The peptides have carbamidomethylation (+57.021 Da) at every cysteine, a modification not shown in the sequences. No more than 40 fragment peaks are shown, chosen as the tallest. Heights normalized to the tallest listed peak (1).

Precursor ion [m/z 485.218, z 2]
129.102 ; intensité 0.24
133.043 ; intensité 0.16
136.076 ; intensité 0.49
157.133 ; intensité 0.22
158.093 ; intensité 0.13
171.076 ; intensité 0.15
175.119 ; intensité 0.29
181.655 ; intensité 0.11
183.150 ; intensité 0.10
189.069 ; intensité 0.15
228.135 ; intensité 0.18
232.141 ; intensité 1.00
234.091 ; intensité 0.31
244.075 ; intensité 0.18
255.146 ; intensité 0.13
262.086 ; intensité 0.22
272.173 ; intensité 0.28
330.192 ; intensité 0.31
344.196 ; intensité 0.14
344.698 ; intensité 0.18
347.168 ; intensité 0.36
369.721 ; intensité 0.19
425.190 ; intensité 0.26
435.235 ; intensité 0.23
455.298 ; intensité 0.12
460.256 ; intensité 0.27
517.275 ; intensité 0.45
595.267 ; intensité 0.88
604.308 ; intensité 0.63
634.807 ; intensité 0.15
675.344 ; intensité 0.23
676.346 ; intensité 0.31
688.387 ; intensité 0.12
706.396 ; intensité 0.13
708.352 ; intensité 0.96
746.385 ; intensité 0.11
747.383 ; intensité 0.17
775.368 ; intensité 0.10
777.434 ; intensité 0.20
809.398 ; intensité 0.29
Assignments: 175.119: y_1 +R | 272.173: y_2 +P | 435.235: y_3 +Y | 595.267: y_4 +C | 708.352: y_5 +L | 809.398: y_6 +T | 262.086: b_2 +CT | 158.093: y_1-NH3 | 255.146: y_2-NH3 | 244.075: b_2-H2O | 133.043: a_1 | 234.091: a_2 | 136.076: imm Y
Ranked matches:
1. CTLCYPR	99%
Calculated mass: 968.4208 Da
Intensity explained: 41%
Cleavages seen: 6 of 6
Taxon: Mycobacterium tuberculosis
Observed mass: 968.421 Da
Order taken from the database: none
Likely co-fragmented peptide: KVVQYSAASGLDGR (3+, m/z 484.26): 232.141: y_2 | 347.168: y_3 | 455.298: b_4 | 460.256: y_4 | 517.275: y_5 | 604.308: y_6 | 675.344: y_7 | 746.385: y_8

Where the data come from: This one is from Mycobacterium tuberculosis H37Rv. The peptides come from proteins digested with trypsin. Mass spectrometer: Orbitrap Eclipse.